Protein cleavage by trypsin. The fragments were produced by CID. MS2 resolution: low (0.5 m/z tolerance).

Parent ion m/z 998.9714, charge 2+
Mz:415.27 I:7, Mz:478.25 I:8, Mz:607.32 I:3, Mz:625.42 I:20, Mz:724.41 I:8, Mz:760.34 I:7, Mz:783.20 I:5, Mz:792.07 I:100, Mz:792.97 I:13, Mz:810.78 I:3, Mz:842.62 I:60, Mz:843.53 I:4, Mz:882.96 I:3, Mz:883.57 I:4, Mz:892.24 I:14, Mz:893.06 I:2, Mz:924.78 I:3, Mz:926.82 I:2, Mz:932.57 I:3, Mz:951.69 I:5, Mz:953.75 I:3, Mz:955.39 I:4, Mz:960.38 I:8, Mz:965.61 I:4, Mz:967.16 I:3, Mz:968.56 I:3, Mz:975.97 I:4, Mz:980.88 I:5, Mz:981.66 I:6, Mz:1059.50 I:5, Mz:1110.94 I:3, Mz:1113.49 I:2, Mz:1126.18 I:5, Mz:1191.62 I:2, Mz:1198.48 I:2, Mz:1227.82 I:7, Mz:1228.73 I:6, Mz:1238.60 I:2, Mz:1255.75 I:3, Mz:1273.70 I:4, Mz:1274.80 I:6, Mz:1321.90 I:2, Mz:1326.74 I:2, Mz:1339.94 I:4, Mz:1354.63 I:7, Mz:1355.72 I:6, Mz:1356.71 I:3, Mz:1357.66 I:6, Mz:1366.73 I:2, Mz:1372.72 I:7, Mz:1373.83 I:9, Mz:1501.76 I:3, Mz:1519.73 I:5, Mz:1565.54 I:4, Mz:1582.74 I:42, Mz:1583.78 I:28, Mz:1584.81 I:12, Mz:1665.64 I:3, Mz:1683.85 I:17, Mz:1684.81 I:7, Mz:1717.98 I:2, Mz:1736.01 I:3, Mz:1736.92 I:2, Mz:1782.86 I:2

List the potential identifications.
TIVTPEEM[Oxidation]ENLVFTDDK
Chance of being right: 0.99
Other candidates: nothing close

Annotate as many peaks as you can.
{"415.27": "b4", "478.25": "y4", "607.32": "y5-H2O", "625.42": "y5", "724.41": "y6", "792.07": "y13 2+", "842.62": "y14 2+", "892.24": "y15 2+", "1255.75": "b11-H2O", "1273.70": "b11", "1354.63": "b12-H2O", "1372.72": "b12", "1501.76": "b13-H2O", "1519.73": "b13", "1582.74": "y13", "1583.78": "y13 isotope", "1683.85": "y14", "1684.81": "y14 isotope", "1717.98": "b15-H2O", "1736.01": "b15", "1736.92": "b15 isotope", "1782.86": "y15"}

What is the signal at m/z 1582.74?
The signal at m/z 1582.74 corresponds to y13, namely the last 13 residues (PEEMENLVFTDDK), charge 1+.